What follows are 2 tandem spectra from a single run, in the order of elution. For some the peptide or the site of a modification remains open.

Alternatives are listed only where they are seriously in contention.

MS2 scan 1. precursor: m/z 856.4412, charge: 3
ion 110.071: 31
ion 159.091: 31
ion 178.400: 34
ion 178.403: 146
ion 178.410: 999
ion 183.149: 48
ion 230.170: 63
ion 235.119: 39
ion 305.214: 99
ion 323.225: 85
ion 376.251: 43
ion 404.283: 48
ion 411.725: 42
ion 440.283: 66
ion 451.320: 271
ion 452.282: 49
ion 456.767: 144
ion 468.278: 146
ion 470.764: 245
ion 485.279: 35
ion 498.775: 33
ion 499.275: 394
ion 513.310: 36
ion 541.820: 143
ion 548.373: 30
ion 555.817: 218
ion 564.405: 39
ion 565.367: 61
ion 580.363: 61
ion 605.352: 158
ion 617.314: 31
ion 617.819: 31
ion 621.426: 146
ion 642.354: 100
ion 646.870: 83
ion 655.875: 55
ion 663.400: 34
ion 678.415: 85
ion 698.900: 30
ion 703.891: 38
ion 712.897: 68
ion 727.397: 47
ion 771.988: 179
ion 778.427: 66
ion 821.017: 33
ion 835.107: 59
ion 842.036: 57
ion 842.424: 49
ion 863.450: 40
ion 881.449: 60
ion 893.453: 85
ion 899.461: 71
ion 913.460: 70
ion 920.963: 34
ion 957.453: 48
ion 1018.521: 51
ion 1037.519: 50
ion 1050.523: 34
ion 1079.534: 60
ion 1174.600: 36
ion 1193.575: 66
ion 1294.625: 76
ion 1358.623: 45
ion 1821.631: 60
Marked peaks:
y1	451.320
y2	580.363
y3	727.397
y4	842.424
y5	957.453
y8	1358.623
y15²⁺	1050.523
b1	468.278
b3	678.415
b8²⁺	605.352
b9²⁺	655.875
b10²⁺	712.897
b12²⁺	863.450
b13²⁺	920.963
y3-CH4SO	663.400
y4-CH4SO	778.427
y5-CH4SO	893.453
y6-CH4SO	1079.534
y7-CH4SO	1193.575
y8-CH4SO	1294.625
y15-CH4SO²⁺	1018.521
b9-H2O²⁺	646.870
b10-H2O²⁺	703.891
a1	440.283
prec-CH4SO³⁺	835.107
H immonium	110.071
W immonium	159.091
whole tag	305.214
Candidate: [TMTpro]-YPIE[Dehydrated]HGIITNWDDM[Oxidation]EK[TMTpro] (confidence 80%)
Measured neutral mass: 2566.302 Da

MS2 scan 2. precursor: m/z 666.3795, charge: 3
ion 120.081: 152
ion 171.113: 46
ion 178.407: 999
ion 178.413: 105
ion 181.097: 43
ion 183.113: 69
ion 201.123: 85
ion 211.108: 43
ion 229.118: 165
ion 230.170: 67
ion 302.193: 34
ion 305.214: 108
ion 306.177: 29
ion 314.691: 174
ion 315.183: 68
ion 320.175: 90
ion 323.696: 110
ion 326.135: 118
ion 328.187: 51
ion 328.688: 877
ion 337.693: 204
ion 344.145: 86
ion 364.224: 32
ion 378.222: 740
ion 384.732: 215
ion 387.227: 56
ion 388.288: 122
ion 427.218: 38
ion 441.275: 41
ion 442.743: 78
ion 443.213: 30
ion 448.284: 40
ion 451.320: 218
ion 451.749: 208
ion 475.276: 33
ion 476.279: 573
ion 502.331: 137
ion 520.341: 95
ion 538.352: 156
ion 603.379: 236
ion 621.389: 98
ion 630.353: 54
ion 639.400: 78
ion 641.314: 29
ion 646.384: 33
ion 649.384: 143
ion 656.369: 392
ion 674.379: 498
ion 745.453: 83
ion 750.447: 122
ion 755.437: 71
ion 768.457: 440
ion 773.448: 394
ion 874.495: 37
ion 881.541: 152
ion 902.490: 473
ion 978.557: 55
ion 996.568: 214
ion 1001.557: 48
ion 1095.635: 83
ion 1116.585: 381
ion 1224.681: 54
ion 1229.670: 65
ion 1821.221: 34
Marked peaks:
y1	451.320
y2	538.352
y3	621.389
y4	768.457
y4²⁺	384.732
y5	881.541
y5²⁺	441.275
y6	996.568
y7	1095.635
y8	1224.681
b2	476.279
b4	674.379
b5	773.448
b6	902.490
b7	1001.557
b8	1116.585
b9	1229.670
y2-H2O	520.341
y3-H2O	603.379
y3-H2O²⁺	302.193
y4-H2O	750.447
y6-H2O	978.557
b4-H2O	656.369
b5-H2O	755.437
a2	448.284
a4	646.384
a5	745.453
a6	874.495
internal TV-H2O	183.113
internal TV	201.123
internal VE-H2O	211.108
internal VE	229.118
internal EVD-H2O	326.135
internal VEV	328.187
internal EVD	344.145
internal PTVE	427.218
internal VEVD	443.213
internal PTVEVD	641.314
F immonium	120.081
whole tag	305.214
Candidate: [TMTpro]-GNPTVEVDLFT[Dehydrated]SK[TMTpro] (confidence 80%); else [TMTpro]-GNPTVEVDLFTS[Dehydrated]K[TMTpro] (confidence 5%)
The fragments leave the site open.
Protein's organism: Homo sapiens; Measured neutral mass: 1996.117 Da

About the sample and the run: The sample was taken from Homo sapiens. Experimental condition: strain: HCT116; material: cell lysate; extract: soluble fraction after 48-58 °C heat gradient; multiplexed treatments: water control, O-acetyl-ADP-ribose, ADP-ribose, nicotinamide, NAD, AMP (1 mM each). Digest: trypsin. Measured on Orbitrap Fusion Lumos (HCD).